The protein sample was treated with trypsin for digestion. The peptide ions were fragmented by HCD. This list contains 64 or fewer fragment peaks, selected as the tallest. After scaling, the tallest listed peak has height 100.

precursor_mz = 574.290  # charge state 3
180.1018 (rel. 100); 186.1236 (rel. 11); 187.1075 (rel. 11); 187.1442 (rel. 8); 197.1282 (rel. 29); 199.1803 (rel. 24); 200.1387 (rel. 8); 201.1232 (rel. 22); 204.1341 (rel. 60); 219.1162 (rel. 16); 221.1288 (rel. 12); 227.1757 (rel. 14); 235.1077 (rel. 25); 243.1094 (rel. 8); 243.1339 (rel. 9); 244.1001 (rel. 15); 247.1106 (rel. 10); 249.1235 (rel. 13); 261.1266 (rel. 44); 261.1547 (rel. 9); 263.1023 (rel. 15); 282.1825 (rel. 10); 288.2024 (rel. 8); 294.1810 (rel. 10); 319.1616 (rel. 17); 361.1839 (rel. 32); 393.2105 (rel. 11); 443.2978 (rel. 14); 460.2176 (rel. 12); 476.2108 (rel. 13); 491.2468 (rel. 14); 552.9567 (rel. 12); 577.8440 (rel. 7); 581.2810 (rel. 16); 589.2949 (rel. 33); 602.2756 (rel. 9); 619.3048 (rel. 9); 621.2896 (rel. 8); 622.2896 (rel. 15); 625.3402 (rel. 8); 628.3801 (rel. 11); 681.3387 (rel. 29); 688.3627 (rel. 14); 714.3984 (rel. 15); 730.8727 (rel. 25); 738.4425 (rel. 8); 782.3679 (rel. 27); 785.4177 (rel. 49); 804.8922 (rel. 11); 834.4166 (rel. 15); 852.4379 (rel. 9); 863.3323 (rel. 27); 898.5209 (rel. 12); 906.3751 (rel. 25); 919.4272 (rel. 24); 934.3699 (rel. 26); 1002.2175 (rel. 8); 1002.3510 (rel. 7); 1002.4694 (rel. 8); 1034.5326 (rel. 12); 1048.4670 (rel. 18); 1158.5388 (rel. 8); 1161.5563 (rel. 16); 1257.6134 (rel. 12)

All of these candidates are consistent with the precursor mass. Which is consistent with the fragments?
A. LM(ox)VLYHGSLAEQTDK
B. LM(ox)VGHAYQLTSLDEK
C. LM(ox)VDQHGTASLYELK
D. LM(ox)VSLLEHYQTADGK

D - LM(ox)VSLLEHYQTADGK. Ion types: b and y; matched: 4 for A, 3 for B, 3 for C and 13 for D.

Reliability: high
Peak identities: 186.1236 is y2-H2O | 187.1075 is y2-NH3 | 197.1282 is b2-CH4SO | 204.1341 is y2 | 261.1266 is b2 | 319.1616 is y3 | 460.2176 is y8²⁺ | 491.2468 is y5 | 552.9567 is p-CH4SO³⁺ | 581.2810 is y10²⁺ | 602.2756 is y6-NH3 | 619.3048 is y6 | 681.3387 is y12²⁺ | 730.8727 is y13²⁺ | 738.4425 is b7-CH4SO | 782.3679 is y7 | 919.4272 is y8 | 1048.4670 is y9 | 1161.5563 is y10 | 1257.6134 is y11-NH3